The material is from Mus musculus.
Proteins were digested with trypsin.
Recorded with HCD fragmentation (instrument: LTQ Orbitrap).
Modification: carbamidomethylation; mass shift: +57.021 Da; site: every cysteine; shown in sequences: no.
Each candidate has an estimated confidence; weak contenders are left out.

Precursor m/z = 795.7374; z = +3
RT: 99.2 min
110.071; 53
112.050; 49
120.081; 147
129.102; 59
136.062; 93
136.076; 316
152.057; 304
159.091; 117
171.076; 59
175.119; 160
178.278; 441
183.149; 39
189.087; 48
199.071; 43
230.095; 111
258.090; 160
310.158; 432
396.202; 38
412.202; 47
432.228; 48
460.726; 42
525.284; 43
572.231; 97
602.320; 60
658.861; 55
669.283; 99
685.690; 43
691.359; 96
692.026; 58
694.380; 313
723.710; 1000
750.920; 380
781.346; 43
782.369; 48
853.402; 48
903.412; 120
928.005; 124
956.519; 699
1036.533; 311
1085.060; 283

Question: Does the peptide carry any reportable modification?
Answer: Yep: biotinylation on K6.

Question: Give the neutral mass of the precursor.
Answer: 2384.190 Da, i.e. (m/z − 1.00728) × 3.

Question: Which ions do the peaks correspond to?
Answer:
175.119: y1
189.087: a2
199.071: b2-18
230.095: internal PC-28
258.090: internal PC
396.202: y6^2
412.202: internal GK(+226.08)
460.726: y7^2
525.284: internal GK(+226.08)I
572.231: internal CGK(+226.08)
602.320: y10^2
658.861: y11^2
669.283: internal PCGK(+226.08)
691.359: y16^3
694.380: y12^2
723.710: y17^3
750.920: y13^2
782.369: internal PCGK(+226.08)I
853.402: internal PCGK(+226.08)IA
903.412: y7-17
928.005: y14^2
956.519: y15^2
1036.533: y16^2
1085.060: y17^2

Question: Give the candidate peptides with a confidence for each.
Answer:
- ESPCGK(+226.08)IAIAVLEETTRER (0.90)